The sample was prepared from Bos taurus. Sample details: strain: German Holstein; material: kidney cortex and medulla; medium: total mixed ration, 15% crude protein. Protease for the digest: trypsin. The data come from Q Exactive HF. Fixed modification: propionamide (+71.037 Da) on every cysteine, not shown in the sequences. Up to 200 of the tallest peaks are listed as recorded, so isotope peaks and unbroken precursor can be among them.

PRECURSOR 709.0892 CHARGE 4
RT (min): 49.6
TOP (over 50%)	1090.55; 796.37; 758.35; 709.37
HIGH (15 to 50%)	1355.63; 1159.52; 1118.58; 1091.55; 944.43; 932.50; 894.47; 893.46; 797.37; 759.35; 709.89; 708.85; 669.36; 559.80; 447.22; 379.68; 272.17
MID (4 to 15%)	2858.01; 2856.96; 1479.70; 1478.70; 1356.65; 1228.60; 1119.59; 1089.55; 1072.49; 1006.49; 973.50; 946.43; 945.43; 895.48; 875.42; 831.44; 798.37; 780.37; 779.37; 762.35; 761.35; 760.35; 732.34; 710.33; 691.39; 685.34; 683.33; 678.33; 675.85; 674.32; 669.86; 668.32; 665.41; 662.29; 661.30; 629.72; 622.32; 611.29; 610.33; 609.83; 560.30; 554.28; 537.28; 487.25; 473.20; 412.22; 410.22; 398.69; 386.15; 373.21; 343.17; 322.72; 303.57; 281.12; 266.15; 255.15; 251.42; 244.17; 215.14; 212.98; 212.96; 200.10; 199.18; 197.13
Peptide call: CLHSVGQPLTGQGEPVSQWPCNPEK (99%)
Modifications: only the fixed ones; Elemental formula: C122H189N35O39S2; Monoisotopic mass: 2832.3323 Da; Precursor error: -1.6 ppm; Bond coverage: 14 of 24; Protein: Phosphoenolpyruvate carboxykinase [GTP], mitochondrial (PCK2, F1MDS3); Protein positions: 210-234; Protein's organism: Bos taurus; Order not fixed by the main ion series: C1-V5, G11-E14, P15-V16, P23-K25
Fragment annotation: 373.21 is y3, 487.25 is y4, 661.30 is y5, 758.35 is y6, 379.68 is y6²⁺, 944.43 is y7, 1072.49 is y8, 1159.52 is y9, 1355.63 is y11, 678.33 is y11²⁺, 611.29 is b5, 668.32 is b6, 796.37 is b7, 398.69 is b7²⁺, 447.22 is b8²⁺, 1006.49 is b9, 554.28 is b10²⁺, 1478.70 is b14, 762.35 is y13-H2O²⁺, 875.42 is b8-H2O, 1089.55 is b10-H2O, 1090.55 is b10-NH3, 779.37 is b15-H2O²⁺, 197.13 is int. PV, 215.14 is int. LT, 386.15 is int. PCN, 412.22 is int. PVSQ, 759.35 is y6 isotope, 760.35 is y6 2nd isotope, 761.35 is y6 3rd isotope, 797.37 is b7 isotope, 798.37 is b7 2nd isotope, 945.43 is y7 isotope, 946.43 is y7 2nd isotope, 1479.70 is b14 isotope